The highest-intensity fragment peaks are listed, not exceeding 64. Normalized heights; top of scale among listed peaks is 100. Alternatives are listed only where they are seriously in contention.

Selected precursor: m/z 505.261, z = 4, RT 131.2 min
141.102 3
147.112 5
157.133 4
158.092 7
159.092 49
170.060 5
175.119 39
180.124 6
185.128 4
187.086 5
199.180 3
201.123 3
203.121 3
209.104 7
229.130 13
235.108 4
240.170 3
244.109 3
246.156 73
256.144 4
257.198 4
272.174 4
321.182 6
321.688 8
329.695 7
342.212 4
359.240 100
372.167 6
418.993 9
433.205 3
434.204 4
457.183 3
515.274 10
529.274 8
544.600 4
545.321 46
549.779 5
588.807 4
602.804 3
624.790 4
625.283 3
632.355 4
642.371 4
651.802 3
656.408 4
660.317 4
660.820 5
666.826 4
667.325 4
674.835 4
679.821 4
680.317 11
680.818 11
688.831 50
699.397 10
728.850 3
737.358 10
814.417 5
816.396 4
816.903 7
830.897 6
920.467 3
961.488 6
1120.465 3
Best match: KKGWWYAHFDGPWIAR
P(correct): 99%
Chemical formula: C100H132N26O20 | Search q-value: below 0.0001
Fragment matches: 157.133 int. IA-CO | 158.092 y1-NH3 | 159.092 immonium W | 175.119 y1 | 180.124 y3^2 | 185.128 int. IA | 209.104 int. AH | 229.130 y2-NH3 | 235.108 int. YA | 240.170 b2-NH3 | 244.109 int. GW | 246.156 y2 | 257.198 b2 | 321.688 y5^2 | 342.212 y3-NH3 | 359.240 y3 | 372.167 int. YAH | 457.183 int. HFDG | 529.274 b8^2 | 545.321 y4 | 549.779 y9^2 | 602.804 b9^2 | 642.371 y5 | 651.802 b10-NH3^2 | 660.317 b10^2 | 660.820 b10^2 M+1 | 666.826 y11^2 | 667.325 y11^2 M+1 | 679.821 b11-H2O^2 | 680.317 b11-NH3^2 | 680.818 b11-NH3^2 M+1 | 688.831 b11^2 | 699.397 y6 | 728.850 b12-NH3^2 | 737.358 b12^2 | 814.417 y7 | 920.467 b7 | 961.488 y8

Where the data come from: Species listed for the study: Homo sapiens and Mus musculus. The sample was digested using trypsin. The experiment used Q Exactive as its mass spectrometer.